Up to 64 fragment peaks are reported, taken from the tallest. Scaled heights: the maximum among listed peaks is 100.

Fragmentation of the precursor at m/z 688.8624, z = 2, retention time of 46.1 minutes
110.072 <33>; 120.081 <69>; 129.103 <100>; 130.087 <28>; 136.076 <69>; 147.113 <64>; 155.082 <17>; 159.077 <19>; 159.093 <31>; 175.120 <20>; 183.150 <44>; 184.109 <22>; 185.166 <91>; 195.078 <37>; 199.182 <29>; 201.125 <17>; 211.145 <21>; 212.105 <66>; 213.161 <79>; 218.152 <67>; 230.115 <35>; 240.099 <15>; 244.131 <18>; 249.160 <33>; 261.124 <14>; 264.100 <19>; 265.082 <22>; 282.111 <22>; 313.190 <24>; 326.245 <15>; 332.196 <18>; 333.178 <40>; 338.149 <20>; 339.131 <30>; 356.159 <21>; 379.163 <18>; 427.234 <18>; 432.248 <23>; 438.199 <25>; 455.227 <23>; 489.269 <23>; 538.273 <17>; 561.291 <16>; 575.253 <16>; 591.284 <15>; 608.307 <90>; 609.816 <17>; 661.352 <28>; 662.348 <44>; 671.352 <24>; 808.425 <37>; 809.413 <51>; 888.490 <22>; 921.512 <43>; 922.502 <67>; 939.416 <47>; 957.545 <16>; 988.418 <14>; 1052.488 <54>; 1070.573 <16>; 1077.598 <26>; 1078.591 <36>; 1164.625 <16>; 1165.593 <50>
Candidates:
  NPSGVLFTEVN(deam)AK (very high)
PTMs: deamidation on N11; Calculated mass: 1375.6983 Da; Mass error: +8.6 ppm; Backbone bonds with an ion: 11 of 12; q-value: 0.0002; Protein's organism: Saccharomyces cerevisiae; Precursor neutral mass: 1375.710 Da
Peak assignments: 129.10 y1-H2O | 120.08 F immonium | 218.15 y2 | 922.50 y8 | 212.11 b2 | 147.11 y1 | 809.41 y7 | 662.35 y6 | 333.18 y3 | 195.08 b2-NH3 | 1078.59 y10 | 339.13 b4-NH3 | 130.09 y1-NH3 | 438.20 b5-NH3 | 455.23 b5 | 432.25 y4 | 184.11 a2 | 282.11 b3-NH3 | 356.16 b4 | 338.15 b4-H2O | 244.13 int. SGV | 427.23 a5 | 201.13 y2-NH3 | 561.29 y5

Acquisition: The sample was sourced from Saccharomyces cerevisiae. Percoll-gradient purified mitochondria from YPGlyA-grown cells, guanidine lysis, acetone precipitation, tryptic digestion; Evosep One with Orbitrap Exploris 480, DDA positive mode; searches include phosphoadenosine (HKSTY) and phosphorylation variable modifications. Sample details: material: mitochondria; genotype: fmp40 deletion; method: Orbitrap Exploris 480, DDA positive mode. Digestion of the proteins employed trypsin. Fragmented using HCD.